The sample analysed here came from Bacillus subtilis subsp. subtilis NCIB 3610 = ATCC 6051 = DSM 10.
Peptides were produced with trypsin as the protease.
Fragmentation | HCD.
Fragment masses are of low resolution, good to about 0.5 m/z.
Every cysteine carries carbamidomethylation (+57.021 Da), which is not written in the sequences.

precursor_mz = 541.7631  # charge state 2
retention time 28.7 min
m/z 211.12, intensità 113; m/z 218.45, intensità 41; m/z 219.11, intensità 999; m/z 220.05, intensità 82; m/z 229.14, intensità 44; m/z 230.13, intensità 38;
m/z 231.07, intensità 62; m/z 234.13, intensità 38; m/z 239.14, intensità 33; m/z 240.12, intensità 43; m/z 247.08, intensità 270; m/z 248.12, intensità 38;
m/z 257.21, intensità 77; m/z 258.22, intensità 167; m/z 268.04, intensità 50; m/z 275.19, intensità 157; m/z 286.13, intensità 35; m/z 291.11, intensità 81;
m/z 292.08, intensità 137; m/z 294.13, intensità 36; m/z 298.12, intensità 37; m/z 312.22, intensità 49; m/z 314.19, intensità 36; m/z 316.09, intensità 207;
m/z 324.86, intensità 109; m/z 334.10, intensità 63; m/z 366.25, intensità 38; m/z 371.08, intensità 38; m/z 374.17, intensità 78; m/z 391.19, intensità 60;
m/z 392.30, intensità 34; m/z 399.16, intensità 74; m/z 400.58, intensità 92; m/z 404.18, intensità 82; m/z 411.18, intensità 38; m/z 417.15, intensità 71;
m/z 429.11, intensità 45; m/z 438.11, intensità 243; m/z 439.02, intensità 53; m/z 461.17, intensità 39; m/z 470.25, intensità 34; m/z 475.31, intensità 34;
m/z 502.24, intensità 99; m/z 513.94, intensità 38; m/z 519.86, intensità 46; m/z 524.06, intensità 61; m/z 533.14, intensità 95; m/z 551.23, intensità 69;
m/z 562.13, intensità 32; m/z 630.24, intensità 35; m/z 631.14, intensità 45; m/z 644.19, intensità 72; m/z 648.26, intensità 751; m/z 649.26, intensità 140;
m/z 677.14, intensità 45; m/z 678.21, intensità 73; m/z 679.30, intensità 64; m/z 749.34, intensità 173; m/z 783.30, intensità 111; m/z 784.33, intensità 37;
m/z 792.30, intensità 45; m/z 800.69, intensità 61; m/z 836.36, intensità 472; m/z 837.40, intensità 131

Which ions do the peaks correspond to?
275.19 → y2
438.11 → y3
551.23 → y4
648.26 → y5
324.86 → y5(2+)
749.34 → y6
836.36 → y7
247.08 → b2
334.10 → b3
316.09 → b3-H2O
417.15 → b4-H2O
219.11 → a2
439.02 → y3 13C
649.26 → y5 13C
837.40 → y7 13C

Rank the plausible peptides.
1. DMSTPLYQK (secure, 99%)